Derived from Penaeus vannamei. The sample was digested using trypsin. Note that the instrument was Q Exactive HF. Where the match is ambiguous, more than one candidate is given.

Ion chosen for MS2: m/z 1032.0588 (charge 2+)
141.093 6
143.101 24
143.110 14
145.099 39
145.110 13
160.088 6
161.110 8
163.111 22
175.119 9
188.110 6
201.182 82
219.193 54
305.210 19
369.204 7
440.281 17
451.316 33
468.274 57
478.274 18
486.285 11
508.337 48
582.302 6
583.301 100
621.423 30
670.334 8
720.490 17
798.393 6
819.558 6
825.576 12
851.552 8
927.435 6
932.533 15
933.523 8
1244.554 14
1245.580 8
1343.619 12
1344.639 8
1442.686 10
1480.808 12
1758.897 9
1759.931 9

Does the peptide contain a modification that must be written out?
Yes, it bears an iTRAQ 8-plex tag on the N-terminus, deamidation on N2 and an iTRAQ 8-plex tag on K13.

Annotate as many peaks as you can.
305.210 -> tag ion, 440.281 -> a1, 451.316 -> y1, 468.274 -> b1, 508.337 -> y2, 583.301 -> b2, 621.423 -> y3, 670.334 -> b3, 720.490 -> y4, 798.393 -> b4, 819.558 -> y5, 927.435 -> b5, 1244.554 -> b8, 1343.619 -> b9, 1442.686 -> b10, 1480.808 -> y11

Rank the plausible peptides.
(+304.21)-YN(+0.98)SQESTEVVIGK(+304.21)
Estimated confidence: confident, 99%

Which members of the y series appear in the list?
y1, y2, y3, y4, y5 and y11.

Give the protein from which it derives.
Protein disulfide isomerase 1 (C7M84_020928, A0A3R7QZU0), residues 68 to 80.

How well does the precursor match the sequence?
The m/z calculates to 1032.0595, so the error is -0.6 ppm.